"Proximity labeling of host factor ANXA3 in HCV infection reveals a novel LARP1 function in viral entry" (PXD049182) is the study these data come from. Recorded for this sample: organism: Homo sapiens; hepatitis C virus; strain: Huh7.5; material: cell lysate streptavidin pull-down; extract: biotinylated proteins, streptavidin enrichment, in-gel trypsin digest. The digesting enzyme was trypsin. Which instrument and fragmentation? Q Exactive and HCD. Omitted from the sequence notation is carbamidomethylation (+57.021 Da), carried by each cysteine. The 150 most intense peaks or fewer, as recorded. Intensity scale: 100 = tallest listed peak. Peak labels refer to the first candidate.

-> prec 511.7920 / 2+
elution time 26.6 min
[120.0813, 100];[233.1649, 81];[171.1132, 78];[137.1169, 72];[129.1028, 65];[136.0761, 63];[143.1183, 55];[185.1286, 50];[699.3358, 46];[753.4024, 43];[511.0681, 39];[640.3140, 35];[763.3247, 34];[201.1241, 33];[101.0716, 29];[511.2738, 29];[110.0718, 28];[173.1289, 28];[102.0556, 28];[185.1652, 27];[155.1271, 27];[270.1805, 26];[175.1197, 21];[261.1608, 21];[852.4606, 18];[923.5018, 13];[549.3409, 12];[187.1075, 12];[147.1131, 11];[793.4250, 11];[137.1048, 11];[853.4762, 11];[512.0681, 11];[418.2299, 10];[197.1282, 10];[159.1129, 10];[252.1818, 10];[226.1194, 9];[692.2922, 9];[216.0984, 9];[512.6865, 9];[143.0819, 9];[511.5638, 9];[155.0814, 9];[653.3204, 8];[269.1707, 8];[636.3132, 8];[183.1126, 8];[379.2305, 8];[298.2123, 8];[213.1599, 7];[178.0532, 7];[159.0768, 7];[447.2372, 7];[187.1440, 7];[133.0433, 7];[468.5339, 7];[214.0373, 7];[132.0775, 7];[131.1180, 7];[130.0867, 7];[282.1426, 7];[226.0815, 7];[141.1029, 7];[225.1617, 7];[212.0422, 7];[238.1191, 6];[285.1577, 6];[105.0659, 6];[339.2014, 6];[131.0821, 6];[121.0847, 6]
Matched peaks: 155.1271 is y_1+, 269.1707 is y_2+, 640.3140 is y_5+, 753.4024 is y_6+, 852.4606 is y_7+, 923.5018 is y_8+, 171.1132 is b_2+, 270.1805 is b_3+, 137.1169 is y_1-H2O+, 418.2299 is y_7-NH3++, 143.1183 is a_2+, 101.0716 is imm(Q), 102.0556 is imm(E)
Shortlist: {"VAVLENQNK(+8.01)": "secure, 99%"}
Elemental formula: C37[13C]6H75N11[15N]2O15; Monoisotopic mass: 1021.5648 Da; Mass error: +4.6 ppm; Intensity explained: 30%; Order taken from the database: E5-Q7